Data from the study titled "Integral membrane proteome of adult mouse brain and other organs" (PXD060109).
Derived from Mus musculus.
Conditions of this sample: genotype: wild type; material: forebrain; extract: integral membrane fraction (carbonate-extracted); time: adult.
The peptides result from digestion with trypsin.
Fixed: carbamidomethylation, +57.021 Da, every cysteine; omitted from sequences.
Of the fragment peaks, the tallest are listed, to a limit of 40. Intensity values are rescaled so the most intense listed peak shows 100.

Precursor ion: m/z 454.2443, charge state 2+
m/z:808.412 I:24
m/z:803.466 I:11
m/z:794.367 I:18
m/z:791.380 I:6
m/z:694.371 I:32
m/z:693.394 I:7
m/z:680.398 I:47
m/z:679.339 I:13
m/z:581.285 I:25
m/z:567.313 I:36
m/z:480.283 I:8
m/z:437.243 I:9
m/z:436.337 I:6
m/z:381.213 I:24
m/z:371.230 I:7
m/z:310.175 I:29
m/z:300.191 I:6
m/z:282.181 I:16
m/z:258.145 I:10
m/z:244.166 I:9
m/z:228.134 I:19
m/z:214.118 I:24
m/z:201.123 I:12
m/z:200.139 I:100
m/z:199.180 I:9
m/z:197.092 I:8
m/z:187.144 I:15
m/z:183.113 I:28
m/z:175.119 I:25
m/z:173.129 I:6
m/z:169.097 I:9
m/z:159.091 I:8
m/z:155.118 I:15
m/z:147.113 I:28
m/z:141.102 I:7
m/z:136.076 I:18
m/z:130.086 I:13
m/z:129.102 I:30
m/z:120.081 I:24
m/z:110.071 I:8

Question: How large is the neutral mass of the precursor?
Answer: Multiplying (m/z − 1.00728) by 2 gives a neutral mass of 906.474 Da.

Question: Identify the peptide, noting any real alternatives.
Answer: VNIQFMR
Probability: 0.95
Other candidates: none found

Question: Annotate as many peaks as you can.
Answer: [(175.12, "y_1"), (581.29, "y_4"), (694.37, "y_5"), (808.41, "y_6"), (214.12, "b_2"), (791.38, "y_6-17"), (197.09, "b_2-17"), (310.18, "b_3-17"), (120.08, "immonium F")]

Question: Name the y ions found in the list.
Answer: y1, y4, y5 and y6.